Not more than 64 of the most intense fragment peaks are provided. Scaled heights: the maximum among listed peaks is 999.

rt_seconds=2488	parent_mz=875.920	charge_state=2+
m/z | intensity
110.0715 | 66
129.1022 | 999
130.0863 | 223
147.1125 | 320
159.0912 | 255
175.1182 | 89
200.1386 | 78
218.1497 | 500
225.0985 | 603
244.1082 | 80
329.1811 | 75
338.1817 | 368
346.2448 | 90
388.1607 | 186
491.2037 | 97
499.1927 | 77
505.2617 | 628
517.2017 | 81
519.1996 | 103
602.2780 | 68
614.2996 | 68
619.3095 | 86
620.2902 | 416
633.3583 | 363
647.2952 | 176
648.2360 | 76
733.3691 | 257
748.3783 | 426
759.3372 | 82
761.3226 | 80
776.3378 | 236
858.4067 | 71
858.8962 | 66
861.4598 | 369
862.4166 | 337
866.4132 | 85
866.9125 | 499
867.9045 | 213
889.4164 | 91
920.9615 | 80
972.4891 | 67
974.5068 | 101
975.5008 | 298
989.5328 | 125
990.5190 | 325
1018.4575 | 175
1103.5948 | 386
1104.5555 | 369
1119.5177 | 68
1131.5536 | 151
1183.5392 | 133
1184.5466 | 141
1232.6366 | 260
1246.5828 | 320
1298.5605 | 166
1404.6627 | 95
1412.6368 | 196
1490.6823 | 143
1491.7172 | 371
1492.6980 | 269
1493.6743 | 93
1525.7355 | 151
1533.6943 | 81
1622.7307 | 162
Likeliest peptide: KMSGGWELELN(deam)GTEAK
Match probability: 99%
Explained intensity: 54%; From protein: Complement component 1 Q subcomponent-binding protein, mitochondrial (C1QBP, Q07021); Measured neutral mass: 1749.825 Da
Peak assignments: y1-H2O = 129.1022, y1-NH3 = 130.0863, y1 = 147.1125, immonium W = 159.0912, y2-H2O = 200.1386, y2 = 218.1497, internal GW = 244.1082, y3-H2O = 329.1811, internal SGGW = 388.1607, y5 = 505.2617, y6-H2O = 602.2780, y6 = 620.2902, b6 = 647.2952, y7 = 733.3691, b7 = 776.3378, y8 = 862.4166, parent-H2O++ = 866.9125, b8 = 889.4164, y9 = 975.5008, b9 = 1018.4575, y10 = 1104.5555, b10 = 1131.5536, b11 = 1246.5828, b13 = 1404.6627, y14 = 1491.7172, b14 = 1533.6943, y15 = 1622.7307

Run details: Sample origin: Homo sapiens. Fragmentation technique: HCD.